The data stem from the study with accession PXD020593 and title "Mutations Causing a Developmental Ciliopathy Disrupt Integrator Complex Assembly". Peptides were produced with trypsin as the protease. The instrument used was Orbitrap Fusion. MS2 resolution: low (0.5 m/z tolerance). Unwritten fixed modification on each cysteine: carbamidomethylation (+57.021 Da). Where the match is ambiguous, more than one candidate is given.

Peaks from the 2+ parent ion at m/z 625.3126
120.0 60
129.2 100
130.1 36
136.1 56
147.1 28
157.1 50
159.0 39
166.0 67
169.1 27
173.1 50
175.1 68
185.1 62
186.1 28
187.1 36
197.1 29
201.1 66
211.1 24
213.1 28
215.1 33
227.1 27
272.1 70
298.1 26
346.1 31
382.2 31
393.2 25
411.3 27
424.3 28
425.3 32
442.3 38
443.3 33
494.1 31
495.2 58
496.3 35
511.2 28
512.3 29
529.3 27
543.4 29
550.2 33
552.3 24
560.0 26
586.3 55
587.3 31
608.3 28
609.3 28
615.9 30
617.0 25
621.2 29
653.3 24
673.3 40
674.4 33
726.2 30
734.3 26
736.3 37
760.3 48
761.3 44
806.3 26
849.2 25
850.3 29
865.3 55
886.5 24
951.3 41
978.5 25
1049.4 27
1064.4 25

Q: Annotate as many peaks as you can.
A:
y1	175.1
y5	550.2
y6	621.2
y7	736.3
y8	865.3
y9	978.5
y10	1049.4
b2	201.1
b3	272.1
y1-H2O	157.1
y8-H2O^2	424.3
a2	173.1
immonium F	120.0

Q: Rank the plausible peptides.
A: SLALEDAGNGFR
How sure: 99%
Other contenders: -

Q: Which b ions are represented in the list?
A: b2 and b3.

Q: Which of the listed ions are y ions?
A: y1, y5, y6, y7, y8, y9 and y10.